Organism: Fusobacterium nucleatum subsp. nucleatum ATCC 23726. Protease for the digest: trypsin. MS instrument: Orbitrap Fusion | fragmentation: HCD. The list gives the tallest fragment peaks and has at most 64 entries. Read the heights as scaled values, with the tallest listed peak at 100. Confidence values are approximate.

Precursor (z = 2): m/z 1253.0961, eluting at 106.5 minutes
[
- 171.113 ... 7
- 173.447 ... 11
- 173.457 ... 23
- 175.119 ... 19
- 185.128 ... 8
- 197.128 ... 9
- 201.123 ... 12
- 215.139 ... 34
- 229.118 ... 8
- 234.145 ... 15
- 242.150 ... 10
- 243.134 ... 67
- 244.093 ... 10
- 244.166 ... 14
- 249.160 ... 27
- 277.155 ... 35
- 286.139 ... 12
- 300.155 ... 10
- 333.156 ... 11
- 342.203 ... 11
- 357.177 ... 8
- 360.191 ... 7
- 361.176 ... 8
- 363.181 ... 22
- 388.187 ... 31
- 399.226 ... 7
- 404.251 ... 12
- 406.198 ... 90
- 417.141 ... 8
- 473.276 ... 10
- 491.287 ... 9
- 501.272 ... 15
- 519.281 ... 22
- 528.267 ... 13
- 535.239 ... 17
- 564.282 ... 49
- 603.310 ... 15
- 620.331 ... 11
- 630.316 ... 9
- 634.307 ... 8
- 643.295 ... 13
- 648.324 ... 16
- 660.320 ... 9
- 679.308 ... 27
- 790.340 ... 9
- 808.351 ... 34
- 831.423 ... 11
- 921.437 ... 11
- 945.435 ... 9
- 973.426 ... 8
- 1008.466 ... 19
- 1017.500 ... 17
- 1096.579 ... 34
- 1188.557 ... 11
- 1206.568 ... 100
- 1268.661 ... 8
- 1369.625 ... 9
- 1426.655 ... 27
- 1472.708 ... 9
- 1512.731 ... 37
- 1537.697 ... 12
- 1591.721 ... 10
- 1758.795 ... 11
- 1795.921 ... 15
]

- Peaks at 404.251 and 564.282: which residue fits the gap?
  A residue mass of 160.031, that of cysteine (C) with carbamidomethylation, matches the observed gap of 160.031.

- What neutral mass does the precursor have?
  Neutral mass: 2504.178 Da; formula: (m/z − 1.00728) × 2.

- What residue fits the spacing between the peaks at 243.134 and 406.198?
  Spacing 163.064 -> tyrosine (Y), residue mass 163.063.

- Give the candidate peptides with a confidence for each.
  #1 EIYLEVGFQGYPTSIEDC[Carbamidomethyl]GISK | 99%

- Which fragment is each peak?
  234.145 y2
404.251 y4
564.282 y5
679.308 y6
808.351 y7
921.437 y8
1008.466 y9
1206.568 y11
1369.625 y12
1426.655 y13
1758.795 y16
243.134 b2
406.198 b3
519.281 b4
648.324 b5
790.340 y7-18
1537.697 y14-17
388.187 b3-18
501.272 b4-18
630.316 b5-18
215.139 a2
491.287 a4
620.331 a5
171.113 GI internal
201.123 SI internal
229.118 EV internal
249.160 IY-28 internal
277.155 IY internal
286.139 EVG internal
333.156 GFQ internal
342.203 LEV internal
399.226 LEVG internal
528.267 PTSIE internal
643.295 PTSIED internal

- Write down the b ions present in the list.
  b2, b3, b4 and b5.